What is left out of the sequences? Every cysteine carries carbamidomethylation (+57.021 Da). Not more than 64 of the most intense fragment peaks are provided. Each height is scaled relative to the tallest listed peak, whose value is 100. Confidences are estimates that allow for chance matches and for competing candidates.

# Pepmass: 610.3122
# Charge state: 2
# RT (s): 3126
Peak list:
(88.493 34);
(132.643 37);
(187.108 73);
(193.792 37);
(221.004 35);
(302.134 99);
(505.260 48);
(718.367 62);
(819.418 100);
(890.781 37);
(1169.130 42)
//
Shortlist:
1. VSDVTTLEEAR - 90%
Bond coverage: 4 of 10
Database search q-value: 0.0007
From protein: Capsular polysaccharide biosynthesis protein CpsC (cpsC, Q97SJ6)
Protein positions: 156-166
Taxon: Streptococcus pneumoniae
Neutral mass: 1218.610 Da
Order not shown by the fragments: V1-S2, T6-R11
Assignments: y7 = 819.418 | b3 = 302.134 | b2 = 187.108 | y6 = 718.367

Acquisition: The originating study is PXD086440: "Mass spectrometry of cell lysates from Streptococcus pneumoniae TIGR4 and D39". The study covers Streptococcus pneumoniae TIGR4 and Streptococcus pneumoniae D39. Sample conditions: strain: TIGR4; genotype: wild type; material: cell lysate; extract: size-exclusion fractions 4-5, >10 kDa, SDS-PAGE band. For digestion, trypsin was used. The data come from Q Exactive HF.